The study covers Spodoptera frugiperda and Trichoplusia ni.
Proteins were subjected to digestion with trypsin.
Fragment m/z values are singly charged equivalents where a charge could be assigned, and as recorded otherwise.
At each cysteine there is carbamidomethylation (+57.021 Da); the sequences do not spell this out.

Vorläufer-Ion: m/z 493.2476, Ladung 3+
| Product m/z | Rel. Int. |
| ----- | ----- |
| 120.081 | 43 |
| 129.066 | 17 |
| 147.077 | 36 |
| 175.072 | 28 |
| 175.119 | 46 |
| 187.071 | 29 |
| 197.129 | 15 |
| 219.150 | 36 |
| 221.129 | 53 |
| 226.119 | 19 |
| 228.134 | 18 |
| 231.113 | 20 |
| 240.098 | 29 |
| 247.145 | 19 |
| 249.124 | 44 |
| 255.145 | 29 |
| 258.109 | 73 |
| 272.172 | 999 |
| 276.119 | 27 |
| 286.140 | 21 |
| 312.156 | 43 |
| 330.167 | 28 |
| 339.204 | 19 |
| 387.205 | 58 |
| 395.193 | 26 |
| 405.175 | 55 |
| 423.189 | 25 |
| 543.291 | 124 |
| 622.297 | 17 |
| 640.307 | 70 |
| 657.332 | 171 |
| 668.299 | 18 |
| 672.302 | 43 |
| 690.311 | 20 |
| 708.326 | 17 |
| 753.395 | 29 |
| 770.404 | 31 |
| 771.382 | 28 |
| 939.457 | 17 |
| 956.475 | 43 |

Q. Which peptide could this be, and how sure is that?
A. SSTFVGEINGVDPR (confidence 99%)

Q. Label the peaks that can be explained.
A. immonium F 120.081; a2 147.077; b2 175.072; y1 175.119; internal-GE 187.071; internal-FV-CO 219.150; internal-TF-CO 221.129; internal-IN 228.134; internal-TF-H2O 231.113; internal-FV 247.145; internal-TF 249.124; y2-NH3 255.145; b3-H2O 258.109; y2 272.172; b3 276.119; internal-VGE 286.140; internal-VDP 312.156; y3 387.205; a4 395.193; b4-H2O 405.175; b4 423.189; y5 543.291; y6-NH3 640.307; y6 657.332; b7-H2O 690.311; b7 708.326; y7-NH3 753.395; y7 770.404; y9-NH3 939.457; y9 956.475

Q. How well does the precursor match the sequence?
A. The theoretical m/z is 493.2476, which gives an error of +0.1 ppm.

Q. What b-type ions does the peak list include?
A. b2, b3, b4 and b7.

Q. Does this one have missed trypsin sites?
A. No.